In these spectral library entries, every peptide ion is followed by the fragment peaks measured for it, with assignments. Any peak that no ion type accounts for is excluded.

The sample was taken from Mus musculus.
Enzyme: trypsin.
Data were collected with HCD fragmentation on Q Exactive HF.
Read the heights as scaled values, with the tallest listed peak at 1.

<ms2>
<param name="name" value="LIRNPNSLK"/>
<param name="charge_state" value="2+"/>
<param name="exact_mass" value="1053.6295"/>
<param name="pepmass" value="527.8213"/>
<x>101.108 129.102 130.087 147.113 199.180 260.197 354.710 383.274 389.222 398.227 519.312 558.315 708.415 767.445 777.435 795.437 828.474 880.531 908.527</x>
<height>0.118 0.768 0.845 1.000 0.230 0.273 0.121 0.133 0.167 0.238 0.196 0.107 0.213 0.201 0.205 0.525 0.160 0.383 0.387</height>
<ann>"immonium K" "y(1)-H2O" "y(1)-NH3" "y(1)" "a(2)" "y(2)" "b(6)^2+" "b(3)" "b(7)-H2O^2+" "b(7)^2+" "precursor-NH3^2+" "y(5)" "b(6)" "a(7)" "b(7)-H2O" "b(7)" "y(7)" "a(8)" "b(8)"</ann>
</ms2>
P(correct): 98%

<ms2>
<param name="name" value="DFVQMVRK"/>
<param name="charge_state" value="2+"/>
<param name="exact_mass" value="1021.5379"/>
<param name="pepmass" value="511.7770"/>
<x>101.072 120.081 129.102 130.086 147.113 235.108 263.103 303.214 322.681 380.729 402.283 533.326 644.357 661.382 760.449</x>
<height>0.115 1.000 0.350 0.225 0.329 0.838 0.578 0.084 0.072 0.102 0.100 0.320 0.137 0.652 0.397</height>
<ann>"immonium Q" "immonium F" "y(1)-H2O" "y(1)-NH3" "y(1)" "a(2)" "b(2)" "y(2)" "y(5)-NH3^2+" "y(6)^2+" "y(3)" "y(4)" "y(5)-NH3" "y(5)" "y(6)"</ann>
</ms2>
P(correct): 99%

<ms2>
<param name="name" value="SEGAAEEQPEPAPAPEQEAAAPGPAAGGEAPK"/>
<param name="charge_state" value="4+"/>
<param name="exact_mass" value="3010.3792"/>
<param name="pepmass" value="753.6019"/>
<x>141.102 155.081 169.097 186.088 189.087 199.108 217.082 227.102 244.166 258.108 274.103 323.173 324.154 329.147 337.187 345.140 355.161 395.194 399.212 416.177 458.187 476.249 484.204 511.765 527.204 545.217 555.242 558.289 563.286 626.279 629.327 652.293 656.248 674.260 700.368 784.308 797.416 802.321 824.401 854.436 908.446 908.950 951.489 992.496 1022.527 1028.415 1093.566 1196.507 1364.605</x>
<height>0.110 0.084 0.141 0.111 0.063 0.137 0.082 0.330 0.119 0.091 0.078 0.059 0.060 0.063 0.093 0.060 0.198 0.122 0.255 0.066 0.064 0.615 0.160 0.083 0.061 0.082 0.116 0.152 0.100 0.092 0.132 0.125 0.060 0.108 0.061 0.107 0.171 0.315 0.069 0.192 0.067 0.084 1.000 0.074 0.105 0.187 0.062 0.102 0.076</height>
<ann>"int PA-CO" "int PG" "int PA" "int AGG" "a(2)" "int PE-CO" "b(2)" "int PE" "y(2)" "int EQ" "b(3)" "int APGP" "int PEP" "int QEA" "int PAPA" "b(4)" "int EQP" "int PEPA" "y(9)^2+" "b(5)" "int AEEQ" "y(11)^2+" "int EEQP" "y(12)^2+" "b(6)-H2O" "b(6)" "int PEQEA" "y(6)" "int PEPAPA" "int PEQEAA" "y(7)" "int PAPEQE" "b(7)-H2O" "b(7)" "y(8)" "b(8)-H2O" "y(9)" "b(8)" "y(18)^2+" "y(10)" "y(20)^2+" "y(20)^2+ isotope" "y(11)" "y(22)^2+" "y(12)" "b(10)" "y(13)" "b(12)" "b(14)"</ann>
</ms2>
P(correct): 99%